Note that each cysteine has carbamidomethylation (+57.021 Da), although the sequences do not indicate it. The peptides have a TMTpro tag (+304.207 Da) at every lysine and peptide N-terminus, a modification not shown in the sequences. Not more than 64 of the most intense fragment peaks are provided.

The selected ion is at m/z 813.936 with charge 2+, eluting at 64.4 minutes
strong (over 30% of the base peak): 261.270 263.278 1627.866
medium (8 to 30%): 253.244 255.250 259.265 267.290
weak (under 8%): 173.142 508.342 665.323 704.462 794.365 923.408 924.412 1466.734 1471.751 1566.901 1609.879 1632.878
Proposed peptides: {"ECAEEPVGK": 0.90}
Modified residues: only the fixed ones | Chemical formula: C57[13C]14H117N13[15N]4O23S | Intensity explained: 4% | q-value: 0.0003 | Observed mass: 1625.857 Da | Order not fixed by the main ion series: E1-A3, P6-V7, G8-K9
Matched peaks: 508.342 is y2; 665.323 is b3; 704.462 is y4; 794.365 is b4; 923.408 is b5

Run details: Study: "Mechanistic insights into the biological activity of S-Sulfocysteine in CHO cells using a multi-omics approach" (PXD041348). Derived from Cricetulus griseus. Conditions of this sample: run type: fraction series; strain: CHO-K1 GS; material: cells; extract: tryptic peptides, high pH reversed-phase fraction; fraction: fraction 1. Proteolysis: trypsin. Acquired on timsTOF Pro.